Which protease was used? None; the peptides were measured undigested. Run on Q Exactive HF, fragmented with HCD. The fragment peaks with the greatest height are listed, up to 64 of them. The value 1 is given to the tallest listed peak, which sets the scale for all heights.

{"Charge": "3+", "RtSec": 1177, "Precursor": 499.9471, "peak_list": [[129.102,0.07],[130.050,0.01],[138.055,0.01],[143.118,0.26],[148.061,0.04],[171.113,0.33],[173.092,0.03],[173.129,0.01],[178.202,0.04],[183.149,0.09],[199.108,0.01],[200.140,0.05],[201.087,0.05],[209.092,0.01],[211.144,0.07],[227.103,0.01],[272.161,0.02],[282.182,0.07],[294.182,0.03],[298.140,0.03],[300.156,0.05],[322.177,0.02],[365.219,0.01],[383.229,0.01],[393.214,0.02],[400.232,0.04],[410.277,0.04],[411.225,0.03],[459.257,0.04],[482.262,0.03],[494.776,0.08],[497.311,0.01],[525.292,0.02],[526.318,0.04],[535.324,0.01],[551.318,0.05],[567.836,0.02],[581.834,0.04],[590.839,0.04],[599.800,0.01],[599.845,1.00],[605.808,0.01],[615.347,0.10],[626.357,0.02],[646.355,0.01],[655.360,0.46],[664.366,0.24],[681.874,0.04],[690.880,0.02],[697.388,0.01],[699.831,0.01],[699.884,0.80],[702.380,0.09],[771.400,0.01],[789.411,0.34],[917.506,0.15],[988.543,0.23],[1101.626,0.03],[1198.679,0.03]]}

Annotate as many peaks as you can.
148.061 y1 | 615.347 y5 | 702.380 y6 | 789.411 y7 | 917.506 y8 | 459.257 y8++ | 988.543 y9 | 494.776 y9++ | 1101.626 y10 | 551.318 y10++ | 1198.679 y11 | 599.845 y11++ | 400.232 y11+++ | 664.366 y12++ | 699.884 y13++ | 171.113 b2 | 300.156 b3 | 130.050 y1-H2O | 771.400 y7-H2O | 590.839 y11-H2O++ | 655.360 y12-H2O++ | 690.880 y13-H2O++ | 482.262 b10-NH3++ | 143.118 a2 | 272.161 a3 | 173.092 internal AE-CO | 183.149 internal PI-CO | 199.108 internal EP-CO | 200.140 internal AK | 201.087 internal AE | 209.092 internal EP-H2O | 211.144 internal PI | 227.103 internal EP | 282.182 internal PIA | 298.140 internal AEP | 410.277 internal PIAK | 411.225 internal AEPI | 497.311 internal PIAKS

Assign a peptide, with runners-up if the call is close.
VAEPIAKSSPRTIE (0.99)